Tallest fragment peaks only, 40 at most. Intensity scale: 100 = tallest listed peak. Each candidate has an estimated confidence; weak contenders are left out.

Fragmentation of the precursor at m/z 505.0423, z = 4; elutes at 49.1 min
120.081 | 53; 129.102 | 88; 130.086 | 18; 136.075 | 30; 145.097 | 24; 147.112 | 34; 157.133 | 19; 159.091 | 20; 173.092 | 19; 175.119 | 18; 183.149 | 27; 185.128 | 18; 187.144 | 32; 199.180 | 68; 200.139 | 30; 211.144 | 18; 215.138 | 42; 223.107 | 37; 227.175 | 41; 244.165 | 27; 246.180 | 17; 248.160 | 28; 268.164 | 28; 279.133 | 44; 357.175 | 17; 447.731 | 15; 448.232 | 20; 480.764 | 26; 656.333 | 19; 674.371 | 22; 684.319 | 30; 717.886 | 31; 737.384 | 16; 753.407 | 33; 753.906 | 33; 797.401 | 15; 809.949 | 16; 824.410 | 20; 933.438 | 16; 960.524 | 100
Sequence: ATLILASSTAKPK(cam)ENLFR
How sure: 30%
Other contenders: ATLILASSTAKPKE(cam)NLFR 10%
Precursor neutral mass: 2016.140 Da
Interpreted peaks, taking the likeliest candidate:
120.081 | 53 = imm F; 129.102 | 88 = n/a; 130.086 | 18 = n/a; 136.075 | 30 = n/a; 145.097 | 24 = a2; 147.112 | 34 = n/a; 157.133 | 19 = n/a; 159.091 | 20 = n/a; 173.092 | 19 = b2; 175.119 | 18 = y1; 183.149 | 27 = n/a; 185.128 | 18 = n/a; 187.144 | 32 = n/a; 199.180 | 68 = n/a; 200.139 | 30 = n/a; 211.144 | 18 = n/a; 215.138 | 42 = n/a; 223.107 | 37 = n/a; 227.175 | 41 = n/a; 244.165 | 27 = n/a; 246.180 | 17 = n/a; 248.160 | 28 = n/a; 268.164 | 28 = b3-18; 279.133 | 44 = n/a; 357.175 | 17 = internal ENL; 447.731 | 15 = n/a; 448.232 | 20 = n/a; 480.764 | 26 = y7^2; 656.333 | 19 = n/a; 674.371 | 22 = y11^2; 684.319 | 30 = n/a; 717.886 | 31 = y12^2; 737.384 | 16 = n/a; 753.407 | 33 = y13^2; 753.906 | 33 = y13^2+i; 797.401 | 15 = n/a; 809.949 | 16 = y14^2; 824.410 | 20 = n/a; 933.438 | 16 = n/a; 960.524 | 100 = y7

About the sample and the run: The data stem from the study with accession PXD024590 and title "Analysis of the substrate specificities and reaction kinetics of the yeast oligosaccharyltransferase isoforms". Taxon: Saccharomyces cerevisiae. Proteins were cut into peptides with trypsin. Run on Q Exactive, fragmented with HCD.